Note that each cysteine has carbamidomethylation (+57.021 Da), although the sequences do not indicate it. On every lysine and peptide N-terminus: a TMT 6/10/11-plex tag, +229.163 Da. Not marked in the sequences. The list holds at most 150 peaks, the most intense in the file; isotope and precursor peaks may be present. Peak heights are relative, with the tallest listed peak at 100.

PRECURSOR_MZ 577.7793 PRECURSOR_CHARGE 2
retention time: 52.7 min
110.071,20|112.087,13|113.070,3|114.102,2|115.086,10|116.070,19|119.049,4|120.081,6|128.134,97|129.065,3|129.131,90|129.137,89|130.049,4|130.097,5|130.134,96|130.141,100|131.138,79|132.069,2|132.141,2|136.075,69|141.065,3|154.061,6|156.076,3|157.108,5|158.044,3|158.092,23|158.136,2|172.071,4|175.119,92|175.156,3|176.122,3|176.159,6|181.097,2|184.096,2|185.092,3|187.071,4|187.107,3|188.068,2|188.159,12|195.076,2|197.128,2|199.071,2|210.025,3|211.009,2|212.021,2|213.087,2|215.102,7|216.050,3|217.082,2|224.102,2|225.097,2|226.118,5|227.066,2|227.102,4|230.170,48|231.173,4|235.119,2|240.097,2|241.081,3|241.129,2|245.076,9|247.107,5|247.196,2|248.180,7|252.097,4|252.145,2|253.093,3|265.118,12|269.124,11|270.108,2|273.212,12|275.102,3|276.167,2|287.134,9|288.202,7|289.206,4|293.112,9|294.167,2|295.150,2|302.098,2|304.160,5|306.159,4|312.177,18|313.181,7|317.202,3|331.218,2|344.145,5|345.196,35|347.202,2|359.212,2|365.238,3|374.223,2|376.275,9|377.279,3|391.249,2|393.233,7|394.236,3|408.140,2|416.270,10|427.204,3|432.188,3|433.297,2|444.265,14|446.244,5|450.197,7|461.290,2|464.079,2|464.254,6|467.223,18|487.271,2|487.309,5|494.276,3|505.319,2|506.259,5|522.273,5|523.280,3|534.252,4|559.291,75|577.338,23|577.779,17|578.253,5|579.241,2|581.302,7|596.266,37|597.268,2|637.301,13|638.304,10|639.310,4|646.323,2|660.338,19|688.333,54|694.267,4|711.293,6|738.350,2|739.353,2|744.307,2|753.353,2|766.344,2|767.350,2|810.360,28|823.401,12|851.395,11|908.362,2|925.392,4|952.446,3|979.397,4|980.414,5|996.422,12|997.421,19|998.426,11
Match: DVDEYER
Estimated confidence: near certain, 99%
Alternatives: none close
Modifications: only the fixed ones; Monoisotopic mass: 1153.5454 Da; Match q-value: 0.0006; Protein match: Msx2-interacting protein (SPEN, Q96T58); Neutral mass: 1153.544 Da; Order not shown by the fragments: none
Peaks accounted for:
ion	m/z
imm(R-NH3)	112.087
reporter	128.134
reporter	129.131
reporter	129.137
reporter	130.134
reporter	130.141
reporter	131.138
reporter M+1	132.141
imm(Y)	136.075
y1-H2O+	157.108
y1-NH3+	158.092
y1+	175.119
y1+ M+1	176.122
internal VD-CO	187.107
internal VD	215.102
internal DE-CO	217.082
internal DE-H2O	227.066
tag ion	230.170
tag ion M+1	231.173
internal DE	245.076
internal EY-CO	265.118
internal EY-H2O	275.102
y2-NH3+	287.134
internal EY	293.112
y2+	304.160
a1+	317.202
internal VDE	344.145
b1+	345.196
internal DEY	408.140
a2+	416.270
b2+	444.265
y3-NH3+	450.197
y3+	467.223
b3+	559.291
prec++	577.779
y4-H2O+	578.253
y4+	596.266
y4+ M+1	597.268
a4+	660.338
b4+	688.333
y5-NH3+	694.267
y5+	711.293
y6+	810.360
a5+	823.401
b5+	851.395

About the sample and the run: Source organism: Homo sapiens. Recorded for this sample: strain: KKU-213; material: biliary tract cancer cells; extract: whole proteome. Proteolysis was carried out with trypsin. Instrument | Q Exactive.